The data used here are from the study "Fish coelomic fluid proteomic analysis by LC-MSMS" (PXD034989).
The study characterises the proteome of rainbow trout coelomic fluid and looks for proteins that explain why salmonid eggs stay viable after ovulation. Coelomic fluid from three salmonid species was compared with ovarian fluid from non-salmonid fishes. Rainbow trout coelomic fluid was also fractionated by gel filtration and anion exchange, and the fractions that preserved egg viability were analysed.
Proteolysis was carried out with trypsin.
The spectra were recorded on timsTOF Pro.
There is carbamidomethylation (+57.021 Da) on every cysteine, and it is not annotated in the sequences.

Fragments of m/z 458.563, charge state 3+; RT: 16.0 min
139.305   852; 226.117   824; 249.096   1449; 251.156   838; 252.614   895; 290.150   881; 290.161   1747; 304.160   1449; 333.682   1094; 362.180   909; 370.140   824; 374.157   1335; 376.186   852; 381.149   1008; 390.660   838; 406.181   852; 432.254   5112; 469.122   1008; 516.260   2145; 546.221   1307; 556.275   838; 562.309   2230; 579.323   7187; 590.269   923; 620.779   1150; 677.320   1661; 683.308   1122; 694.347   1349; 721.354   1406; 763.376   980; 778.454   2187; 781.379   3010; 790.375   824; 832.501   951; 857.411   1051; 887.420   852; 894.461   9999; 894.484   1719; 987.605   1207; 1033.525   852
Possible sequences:
1) VDQHLSDFKER: high
Modifications: none
Calculated monoisotopic mass: 1372.6735 Da
Share of listed intensity explained: 51%
Bonds covered: 7 of 10
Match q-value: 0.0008
Source protein: Apolipoprotein A-I-like (LOC116042665, A0A8D0A1Z6)
Neutral mass: 1372.667 Da
Order not fixed by the main ion series: V1-Q3, E10-R11
Peak assignments:
ion	m/z
y_2	304.160
y_3	432.254
y_4	579.323
y_4²⁺	290.161
y_5	694.347
y_6	781.379
y_7	894.461
y_8²⁺	516.260
y_5-NH3	677.320
internal DQH	381.149